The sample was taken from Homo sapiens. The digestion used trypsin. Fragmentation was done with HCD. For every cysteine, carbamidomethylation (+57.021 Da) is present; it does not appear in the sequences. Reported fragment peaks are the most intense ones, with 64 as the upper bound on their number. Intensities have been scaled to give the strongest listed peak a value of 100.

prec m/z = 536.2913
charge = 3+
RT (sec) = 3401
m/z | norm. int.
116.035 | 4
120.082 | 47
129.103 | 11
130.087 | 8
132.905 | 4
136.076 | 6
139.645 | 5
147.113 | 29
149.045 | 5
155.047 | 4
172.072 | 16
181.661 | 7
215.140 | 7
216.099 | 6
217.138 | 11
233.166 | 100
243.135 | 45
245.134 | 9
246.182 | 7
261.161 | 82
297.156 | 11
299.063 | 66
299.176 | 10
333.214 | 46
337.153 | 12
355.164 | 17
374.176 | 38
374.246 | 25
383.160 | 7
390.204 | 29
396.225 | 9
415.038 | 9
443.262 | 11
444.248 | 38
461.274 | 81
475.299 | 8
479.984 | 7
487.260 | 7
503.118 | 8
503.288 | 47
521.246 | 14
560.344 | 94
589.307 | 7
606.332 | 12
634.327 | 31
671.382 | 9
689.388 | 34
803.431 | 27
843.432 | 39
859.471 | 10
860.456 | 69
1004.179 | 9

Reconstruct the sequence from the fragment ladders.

In neutral form, the 3+ precursor at m/z 536.2913 has a mass of 1605.852 Da.

The y series goes from the C-terminus, and its starting value is water plus a proton (19.018):
y1 147.113: +128.095 = K
y2 246.182: +99.069 = V
y3 333.214: +87.032 = S
y4 461.274: +128.060 = Q
y5 560.344: +99.070 = V
y6 689.388: +129.044 = possibly E
y7 803.431: +114.043 = N
y8 860.456: +57.025 = G
From: last y ion; to: whole peptide (MH+); difference: 746.40 = a gap, not read here

b series, read from the N-terminus, beginning at a proton (1.007):
b2 261.161: +260.154 = a gap consistent with F + L/I
b3 374.246: +113.085 = L/I
b4 503.288: +129.042 = E
b5 634.327: +131.039 = M

The complement of y 860.456 lies 113.08 from b 634.327: L/I

Putting the steps together: [260.154]LEMLGN[129.044]VQSVK. This is not a full sequence. Leu and Ile weigh the same, so both are written L.

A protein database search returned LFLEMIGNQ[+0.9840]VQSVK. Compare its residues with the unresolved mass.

- LF: calculated 260.152, observed 260.154
- Q[+0.9840]: calculated 129.043, observed 129.044
Peptide mass: 1605.844 Da (calculated).

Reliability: 0.95
Peak annotations:
* 233.17 = a2
* 560.34 = y5
* 261.16 = b2
* 461.27 = y4
* 860.46 = y8
* 503.29 = b4
* 120.08 = F immonium
* 333.21 = y3
* 243.14 = internal-LE
* 843.43 = y8-NH3
* 374.18 = internal-LEM
* 444.25 = y4-NH3
* 689.39 = y6
* 634.33 = b5
* 390.20 = internal-FLE
* 147.11 = y1
* 803.43 = y7
* 374.25 = b3
* 172.07 = internal-GN
* 521.25 = internal-FLEM
* 606.33 = a5
* 217.14 = internal-MI-CO
* 129.10 = y1-H2O
* 443.26 = y4-H2O
* 245.13 = internal-MI
* 671.38 = y6-H2O
* 130.09 = y1-NH3
* 215.14 = internal-LE-CO
* 487.26 = internal-LEMI
* 246.18 = y2
* 216.10 = internal-QS